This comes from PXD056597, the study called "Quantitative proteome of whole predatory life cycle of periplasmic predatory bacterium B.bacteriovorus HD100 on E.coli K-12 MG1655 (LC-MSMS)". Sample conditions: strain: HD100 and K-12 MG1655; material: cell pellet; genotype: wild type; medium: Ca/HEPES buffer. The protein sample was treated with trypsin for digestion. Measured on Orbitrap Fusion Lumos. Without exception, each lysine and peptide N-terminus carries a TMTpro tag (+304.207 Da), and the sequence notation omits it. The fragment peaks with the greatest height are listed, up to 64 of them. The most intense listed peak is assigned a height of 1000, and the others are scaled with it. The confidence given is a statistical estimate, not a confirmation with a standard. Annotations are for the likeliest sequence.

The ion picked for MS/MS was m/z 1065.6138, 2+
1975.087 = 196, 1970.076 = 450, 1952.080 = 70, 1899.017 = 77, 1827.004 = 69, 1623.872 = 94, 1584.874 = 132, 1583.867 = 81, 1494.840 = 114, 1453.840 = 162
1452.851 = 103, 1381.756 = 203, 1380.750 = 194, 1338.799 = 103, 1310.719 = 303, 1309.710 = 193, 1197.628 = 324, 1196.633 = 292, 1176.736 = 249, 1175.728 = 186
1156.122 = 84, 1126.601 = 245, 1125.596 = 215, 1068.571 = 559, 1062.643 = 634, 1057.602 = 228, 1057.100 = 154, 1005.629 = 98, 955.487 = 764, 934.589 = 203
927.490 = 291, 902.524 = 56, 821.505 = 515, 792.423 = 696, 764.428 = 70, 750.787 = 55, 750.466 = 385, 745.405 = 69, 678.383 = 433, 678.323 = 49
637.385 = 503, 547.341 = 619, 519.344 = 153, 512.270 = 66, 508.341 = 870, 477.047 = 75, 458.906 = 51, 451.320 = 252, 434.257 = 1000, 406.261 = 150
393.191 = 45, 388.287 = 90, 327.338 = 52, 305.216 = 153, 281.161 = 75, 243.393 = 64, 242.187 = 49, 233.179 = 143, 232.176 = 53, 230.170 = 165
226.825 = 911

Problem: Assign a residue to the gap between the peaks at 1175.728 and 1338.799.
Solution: A gap of 163.071 fits tyrosine (Y), residue mass 163.063.

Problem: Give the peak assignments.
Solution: 451.32 (y1), 508.34 (y2), 637.39 (y3), 750.47 (y4), 821.51 (y5), 934.59 (y6), 1005.63 (y7), 1062.64 (y8), 1175.73 (y9), 1338.80 (y10), 1452.85 (y11), 1583.87 (y12), 434.26 (b1), 547.34 (b2), 678.38 (b3), 792.42 (b4), 955.49 (b5), 1068.57 (b6), 1125.60 (b7), 1196.63 (b8), 1309.71 (b9), 1380.75 (b10), 406.26 (a1), 519.34 (a2), 764.43 (a4), 927.49 (a5), 1057.10 (p-17^2), 305.22 (cleaved tag), 1057.60 (p-17^2 13C), 1126.60 (b7 13C), 1176.74 (y9 13C), 1197.63 (b8 13C), 1310.72 (b9 13C), 1381.76 (b10 13C), 1584.87 (y12 13C)

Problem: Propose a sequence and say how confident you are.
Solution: EIMNYIGALALEGK (confidence 0.99)